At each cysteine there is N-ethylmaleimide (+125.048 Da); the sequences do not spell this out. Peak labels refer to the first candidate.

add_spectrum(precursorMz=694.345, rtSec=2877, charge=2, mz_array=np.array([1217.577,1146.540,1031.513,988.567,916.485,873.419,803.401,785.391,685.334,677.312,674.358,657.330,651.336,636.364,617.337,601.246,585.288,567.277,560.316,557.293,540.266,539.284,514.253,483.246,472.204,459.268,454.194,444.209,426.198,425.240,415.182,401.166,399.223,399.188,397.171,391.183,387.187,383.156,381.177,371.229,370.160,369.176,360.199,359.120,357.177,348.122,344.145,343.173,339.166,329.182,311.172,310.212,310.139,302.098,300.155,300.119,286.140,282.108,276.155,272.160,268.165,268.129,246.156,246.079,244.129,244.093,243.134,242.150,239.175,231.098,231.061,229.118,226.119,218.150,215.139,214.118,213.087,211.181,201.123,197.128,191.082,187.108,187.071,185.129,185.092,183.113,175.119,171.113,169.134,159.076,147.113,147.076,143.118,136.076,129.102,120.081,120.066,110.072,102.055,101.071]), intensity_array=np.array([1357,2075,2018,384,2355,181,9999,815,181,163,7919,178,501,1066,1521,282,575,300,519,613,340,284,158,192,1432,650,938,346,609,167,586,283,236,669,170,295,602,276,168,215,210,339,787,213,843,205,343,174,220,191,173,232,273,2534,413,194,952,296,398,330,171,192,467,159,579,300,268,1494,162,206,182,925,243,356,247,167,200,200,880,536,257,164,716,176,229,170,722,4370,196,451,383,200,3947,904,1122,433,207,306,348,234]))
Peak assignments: 102.055: imm. E, 143.118: a2+, 159.076: GT internal, 171.113: b2+, 175.119: y1+, 183.113: TV-H2O internal, 185.129: LA internal, 187.071: AD internal, 201.123: TV internal, 214.118: VN internal, 215.139: IE-CO internal, 229.118: DI internal, 231.061: DD internal, 242.150: b3+, 243.134: IE internal, 244.093: EGG internal, 246.156: y2+, 300.155: LAD internal, 302.098: ADD internal, 329.182: a4+, 339.166: b4-H2O+, 343.173: y3-NH3+, 344.145: DDI internal, 357.177: b4+, 360.199: y3+, 415.182: LADD internal, 444.209: a5+, 454.194: b5-H2O+, 459.268: y4+, 472.204: b5+, 557.293: a6+, 560.316: y5+, 567.277: b6-H2O+, 585.288: b6+, 617.337: y6+, 657.330: y7-NH3+, 674.358: y7+, 685.334: parent-H2O++, 785.391: y8-H2O+, 803.401: y8+, 916.485: y9+, 1031.513: y10+, 1146.540: y11+, 1217.577: y12+
Call: GLADDIEGGTVNAR (99%)
Chemical formula: C56H94N18O23 | Calculated mass: 1386.6739 Da | Intensity explained: 75% | Organism: Caenorhabditis elegans | Measured neutral mass: 1386.675 Da

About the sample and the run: The analysed material came from Caenorhabditis elegans. The digest was prepared with trypsin. Spectra were recorded on Q Exactive HF using HCD fragmentation.